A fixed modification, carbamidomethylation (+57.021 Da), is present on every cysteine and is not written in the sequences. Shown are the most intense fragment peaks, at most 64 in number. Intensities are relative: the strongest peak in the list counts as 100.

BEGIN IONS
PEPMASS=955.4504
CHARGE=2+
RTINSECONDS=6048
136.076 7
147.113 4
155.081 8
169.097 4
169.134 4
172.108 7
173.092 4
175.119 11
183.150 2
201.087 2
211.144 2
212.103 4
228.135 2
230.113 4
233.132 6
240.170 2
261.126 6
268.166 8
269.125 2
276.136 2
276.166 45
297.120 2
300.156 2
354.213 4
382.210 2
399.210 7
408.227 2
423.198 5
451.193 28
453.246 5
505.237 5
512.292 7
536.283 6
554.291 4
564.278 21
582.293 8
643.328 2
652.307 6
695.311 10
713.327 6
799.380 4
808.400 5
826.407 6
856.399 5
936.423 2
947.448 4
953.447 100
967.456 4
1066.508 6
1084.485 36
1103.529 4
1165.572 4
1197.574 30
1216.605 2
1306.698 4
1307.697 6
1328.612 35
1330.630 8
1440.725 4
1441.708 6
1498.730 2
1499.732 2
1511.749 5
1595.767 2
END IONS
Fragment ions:
ion	m/z
y1 +R	175.119
y2 +T	276.166
y5 +GGD	505.237
y6 +F	652.307
y7 +F	799.380
y8 +G	856.399
y9 +P	953.447
y10 +M	1084.485
y11 +L	1197.574
y12 +M	1328.612
y13 +L	1441.708
y14 +G	1498.730
y15 +P	1595.767
b2 +EA	201.087
b7	582.293
b8 +M	713.327
b9 +L	826.407
y9-NH3	936.423
b4-H2O	297.120
b6-H2O	451.193
b7-H2O	564.278
b8-H2O	695.311
b9-H2O	808.400
a2	173.092
a3	230.113
a7	554.291
int. GP	155.081
int. GGP	212.103
int. PGL	268.166
int. GGPG	269.125
int. PGLML	512.292
int. PGLMLM	643.328
y14 isotope	1499.732
Peptide matches: {"EAGGPGLMLMPGFFGGDTR": "secure, 99%"}
Modifications: none | Theoretical neutral mass: 1908.8862 Da | Matched intensity: 76% | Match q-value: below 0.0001 | Species: Myxococcus xanthus | Measured neutral mass: 1908.886 Da

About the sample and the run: Origin (species): Myxococcus xanthus DK 1622. Digested with trypsin. Data acquired on Q Exactive.